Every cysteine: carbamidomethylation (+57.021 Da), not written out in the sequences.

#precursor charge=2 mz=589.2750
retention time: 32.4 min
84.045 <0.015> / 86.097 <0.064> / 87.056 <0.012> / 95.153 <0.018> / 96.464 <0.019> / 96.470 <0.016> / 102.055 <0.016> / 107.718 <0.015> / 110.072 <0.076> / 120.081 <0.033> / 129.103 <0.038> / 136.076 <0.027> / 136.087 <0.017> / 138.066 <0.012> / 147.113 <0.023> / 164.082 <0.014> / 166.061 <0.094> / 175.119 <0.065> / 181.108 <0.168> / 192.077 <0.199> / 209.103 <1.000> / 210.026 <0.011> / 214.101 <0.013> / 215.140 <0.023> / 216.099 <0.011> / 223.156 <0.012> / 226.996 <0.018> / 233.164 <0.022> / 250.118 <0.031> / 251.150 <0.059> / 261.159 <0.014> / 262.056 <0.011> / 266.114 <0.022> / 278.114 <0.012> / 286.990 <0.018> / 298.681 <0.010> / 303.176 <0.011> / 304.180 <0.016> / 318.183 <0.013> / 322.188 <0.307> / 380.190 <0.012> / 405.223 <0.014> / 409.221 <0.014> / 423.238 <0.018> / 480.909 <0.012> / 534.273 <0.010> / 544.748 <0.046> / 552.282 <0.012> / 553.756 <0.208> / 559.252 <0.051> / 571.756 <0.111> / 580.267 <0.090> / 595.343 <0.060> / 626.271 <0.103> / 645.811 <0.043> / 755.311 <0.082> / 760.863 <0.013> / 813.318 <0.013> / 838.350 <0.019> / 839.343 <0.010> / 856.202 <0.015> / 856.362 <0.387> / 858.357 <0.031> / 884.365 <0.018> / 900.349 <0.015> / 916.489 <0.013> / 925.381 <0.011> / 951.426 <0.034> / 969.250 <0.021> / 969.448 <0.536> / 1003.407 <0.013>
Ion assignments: 175.12 (y1 +R), 409.22 (y3 +SF), 626.27 (y5 +GC), 755.31 (y6 +E), 969.45 (y8 +LT), 553.76 (y9^2 +H), 209.10 (b2 +AH), 322.19 (b3 +L), 423.24 (b4 +T), 552.28 (b5 +E), 856.36 (b8 +GCS), 839.34 (y7-17), 544.75 (y9-18^2), 304.18 (b3-18), 405.22 (b4-18), 534.27 (b5-18), 838.35 (b8-18), 181.11 (a2), 580.27 (parent-18^2), 215.14 (int. LT), 223.16 (int. HL-28), 251.15 (int. HL), 84.05 (imm E-18), 86.10 (imm L/I), 102.06 (imm E), 110.07 (imm H), 120.08 (imm F)
Matches:
* AHLTEGCSFR - 99%
Precursor mass error: +0.7 ppm
Bonds covered: 8 of 9
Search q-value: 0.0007
Neutral mass: 1176.535 Da

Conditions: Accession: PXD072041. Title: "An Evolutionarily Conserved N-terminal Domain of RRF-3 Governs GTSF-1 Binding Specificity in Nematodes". The study's record names Caenorhabditis briggsae and Pristionchus pacificus. Recorded for this sample: material: whole animals (gravid adults); genotype: wild type; treatment: IgG control (rabbit IgG); time: adult; extract: immunoprecipitation. Digest: trypsin. Instrument: Q Exactive Plus (fragmentation by HCD).